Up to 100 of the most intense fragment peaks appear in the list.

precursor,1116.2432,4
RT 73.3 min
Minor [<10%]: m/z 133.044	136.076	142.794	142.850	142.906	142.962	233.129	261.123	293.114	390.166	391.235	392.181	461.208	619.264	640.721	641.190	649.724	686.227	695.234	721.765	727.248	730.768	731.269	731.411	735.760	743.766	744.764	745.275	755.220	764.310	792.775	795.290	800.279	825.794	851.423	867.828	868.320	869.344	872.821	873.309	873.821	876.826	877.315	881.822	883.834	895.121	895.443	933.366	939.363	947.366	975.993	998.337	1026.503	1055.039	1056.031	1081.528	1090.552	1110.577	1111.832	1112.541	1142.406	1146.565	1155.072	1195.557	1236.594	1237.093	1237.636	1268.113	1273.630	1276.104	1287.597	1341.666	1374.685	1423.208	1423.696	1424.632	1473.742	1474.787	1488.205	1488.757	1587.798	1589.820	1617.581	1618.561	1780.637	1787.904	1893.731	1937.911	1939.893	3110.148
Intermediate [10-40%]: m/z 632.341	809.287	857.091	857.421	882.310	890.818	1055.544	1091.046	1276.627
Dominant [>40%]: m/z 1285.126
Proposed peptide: MSC(cam)M(ox)DNKDGSC(cam)SVEYIPYEAGTYSLNVTYGGHQVPGSPFK (prob. 50%) or M(ox)SC(cam)MDNKDGSC(cam)SVEYIPYEAGTYSLNVTYGGHQVPGSPFK (prob. 50%)
Measured neutral mass: 4460.944 Da
Marked peaks for the leading candidate: 391.235 y3, 632.341 y6, 731.411 y7, 1110.577 y11, 1273.630 y12, 1374.685 y13, 1473.742 y14, 1587.798 y15, 1787.904 y17, 975.993 y18(2+), 1026.503 y19(2+), 1055.039 y20(2+), 1090.552 y21(2+), 1155.072 y22(2+), 1236.594 y23(2+), 1285.126 y24(2+), 857.091 y24(3+), 1341.666 y25(2+), 1423.208 y26(2+), 755.220 b6, 998.337 b8, 1142.406 b10, 695.234 b12(2+), 744.764 b13(2+), 1617.581 b14, 809.287 b14(2+), 1780.637 b15, 890.818 b15(2+), 1893.731 b16, 947.366 b16(2+), 1081.528 y21-H2O(2+), 1146.565 y22-NH3(2+), 1276.104 y24-H2O(2+), 1276.627 y24-NH3(2+), 686.227 b12-H2O(2+), 735.760 b13-H2O(2+), 800.279 b14-H2O(2+), 881.822 b15-H2O(2+), 882.310 b15-NH3(2+), 233.129 int. PY-CO, 261.123 int. PY, 293.114 int. EY, 390.166 int. PYE, 392.181 int. VEY, 461.208 int. PYEA, 133.044 Imm-C(cam), 136.076 Imm-Y, 857.421 y24(3+) isotope, 1055.544 y20(2+) isotope, 1091.046 y21(2+) isotope, 1237.093 y23(2+) isotope

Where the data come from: Source organism: Mus musculus. Sample details: material: primary myoblasts; genotype: floxed control (Tnf flox); time: 2 days differentiation; extract: nuclear protein fraction. The enzyme used for digestion was trypsin. Setup: Orbitrap Exploris 480, HCD.